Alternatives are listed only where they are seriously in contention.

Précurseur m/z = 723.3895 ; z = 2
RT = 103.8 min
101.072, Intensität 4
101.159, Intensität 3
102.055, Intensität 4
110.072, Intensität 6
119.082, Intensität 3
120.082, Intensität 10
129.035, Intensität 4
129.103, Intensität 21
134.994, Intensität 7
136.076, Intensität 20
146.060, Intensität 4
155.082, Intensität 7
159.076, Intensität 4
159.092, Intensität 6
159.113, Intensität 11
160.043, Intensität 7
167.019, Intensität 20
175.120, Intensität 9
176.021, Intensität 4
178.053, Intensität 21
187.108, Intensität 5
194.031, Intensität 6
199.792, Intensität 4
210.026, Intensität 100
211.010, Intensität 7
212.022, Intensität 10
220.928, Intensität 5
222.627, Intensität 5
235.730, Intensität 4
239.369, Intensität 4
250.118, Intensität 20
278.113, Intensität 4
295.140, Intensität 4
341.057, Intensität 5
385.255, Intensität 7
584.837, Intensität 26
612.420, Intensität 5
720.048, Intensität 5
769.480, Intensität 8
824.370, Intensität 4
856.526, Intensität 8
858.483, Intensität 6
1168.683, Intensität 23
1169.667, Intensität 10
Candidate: NYPGSASSALLPIR - very likely, 90%
Mods: none
Molecular formula: C64H104N18O20
Calculated monoisotopic mass: 1444.7674 Da
Precursor mass error: -2.1 ppm
Share of listed intensity explained: 26%
Backbone bonds with an ion: 4 of 13
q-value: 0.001
Observed mass: 1444.764 Da
Peak labels:
101.072, Intensität 4 = ?
101.159, Intensität 3 = ?
102.055, Intensität 4 = ?
110.072, Intensität 6 = ?
119.082, Intensität 3 = ?
120.082, Intensität 10 = ?
129.035, Intensität 4 = ?
129.103, Intensität 21 = ?
134.994, Intensität 7 = ?
136.076, Intensität 20 = Imm-Y
146.060, Intensität 4 = ?
155.082, Intensität 7 = ?
159.076, Intensität 4 = ?
159.092, Intensität 6 = ?
159.113, Intensität 11 = ?
160.043, Intensität 7 = ?
167.019, Intensität 20 = ?
175.120, Intensität 9 = y1
176.021, Intensität 4 = ?
178.053, Intensität 21 = ?
187.108, Intensität 5 = ?
194.031, Intensität 6 = ?
199.792, Intensität 4 = ?
210.026, Intensität 100 = ?
211.010, Intensität 7 = ?
212.022, Intensität 10 = ?
220.928, Intensität 5 = ?
222.627, Intensität 5 = ?
235.730, Intensität 4 = ?
239.369, Intensität 4 = ?
250.118, Intensität 20 = a2
278.113, Intensität 4 = b2
295.140, Intensität 4 = ?
341.057, Intensität 5 = ?
385.255, Intensität 7 = y3
584.837, Intensität 26 = y12^2+
612.420, Intensität 5 = ?
720.048, Intensität 5 = ?
769.480, Intensität 8 = ?
824.370, Intensität 4 = ?
856.526, Intensität 8 = y8
858.483, Intensität 6 = ?
1168.683, Intensität 23 = y12
1169.667, Intensität 10 = ?

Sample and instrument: Sampled organism(s): Arabidopsis thaliana. Digest: trypsin. Data were collected on Q Exactive.